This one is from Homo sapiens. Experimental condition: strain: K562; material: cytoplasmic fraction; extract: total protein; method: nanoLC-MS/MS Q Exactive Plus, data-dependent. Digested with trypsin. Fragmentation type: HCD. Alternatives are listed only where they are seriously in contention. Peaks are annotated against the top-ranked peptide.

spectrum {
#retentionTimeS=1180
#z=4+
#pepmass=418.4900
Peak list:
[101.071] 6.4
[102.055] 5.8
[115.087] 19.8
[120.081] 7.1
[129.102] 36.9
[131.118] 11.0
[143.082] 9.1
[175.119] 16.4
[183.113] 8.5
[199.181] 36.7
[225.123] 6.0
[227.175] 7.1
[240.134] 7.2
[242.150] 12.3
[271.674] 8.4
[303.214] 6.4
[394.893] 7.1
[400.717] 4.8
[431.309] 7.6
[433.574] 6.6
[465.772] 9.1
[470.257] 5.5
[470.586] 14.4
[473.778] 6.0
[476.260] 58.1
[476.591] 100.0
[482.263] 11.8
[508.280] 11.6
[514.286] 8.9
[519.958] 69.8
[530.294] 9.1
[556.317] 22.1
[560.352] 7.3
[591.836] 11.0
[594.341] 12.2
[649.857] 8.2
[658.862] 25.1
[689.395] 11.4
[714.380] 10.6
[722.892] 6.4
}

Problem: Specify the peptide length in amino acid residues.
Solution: The peptide has 13 residues.

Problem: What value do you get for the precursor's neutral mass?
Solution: M = (m/z − 1.00728) × 4 = 1669.931 Da.

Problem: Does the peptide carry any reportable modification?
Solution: None.

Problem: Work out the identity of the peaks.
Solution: 175.119 y1 +R, 303.214 y2 +K, 431.309 y3 +K, 560.352 y4 +E, 689.395 y5 +E, 465.772 y7^2 +LQ, 530.294 y8^2 +E, 594.341 y9^2 +K, 658.862 y10^2 +E, 722.892 y11^2 +Q, 482.263 y11^3, 519.958 y12^3 +L, 227.175 b2 +LL, 271.674 y4-18^2, 400.717 y6-17^2, 649.857 y10-18^2, 714.380 y11-17^2, 199.181 a2, 242.150 int LQ, 101.071 Q immonium, 102.055 E immonium

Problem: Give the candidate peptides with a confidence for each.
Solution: LLQEKELQEEKKR (prob. 0.99)